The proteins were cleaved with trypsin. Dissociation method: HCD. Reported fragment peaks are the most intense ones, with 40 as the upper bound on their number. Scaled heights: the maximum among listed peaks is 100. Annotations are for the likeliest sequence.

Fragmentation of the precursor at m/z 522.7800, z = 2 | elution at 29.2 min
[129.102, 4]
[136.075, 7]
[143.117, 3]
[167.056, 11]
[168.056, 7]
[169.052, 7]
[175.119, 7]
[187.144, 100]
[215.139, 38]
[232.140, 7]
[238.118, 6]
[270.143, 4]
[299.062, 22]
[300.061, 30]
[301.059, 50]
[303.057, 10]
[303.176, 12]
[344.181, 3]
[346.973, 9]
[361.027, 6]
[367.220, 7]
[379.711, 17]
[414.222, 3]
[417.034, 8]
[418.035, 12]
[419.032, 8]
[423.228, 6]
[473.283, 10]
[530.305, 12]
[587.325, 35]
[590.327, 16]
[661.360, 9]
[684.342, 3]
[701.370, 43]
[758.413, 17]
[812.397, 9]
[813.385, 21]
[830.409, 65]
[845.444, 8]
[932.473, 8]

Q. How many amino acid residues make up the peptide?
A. It contains 11 residues.

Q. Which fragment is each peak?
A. 175.119 (y1 +R), 232.140 (y2 +G), 303.176 (y3 +A), 473.283 (y5 +GL), 530.305 (y6 +G), 587.325 (y7 +G), 701.370 (y8 +N), 830.409 (y9 +E), 215.139 (b2 +TL), 344.181 (b3 +E), 684.342 (y8-17), 812.397 (y9-18), 813.385 (y9-17), 187.144 (a2)

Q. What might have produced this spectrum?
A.
1) TLENGGGLAGR (confidence 90%)

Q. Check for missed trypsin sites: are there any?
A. The peptide contains none.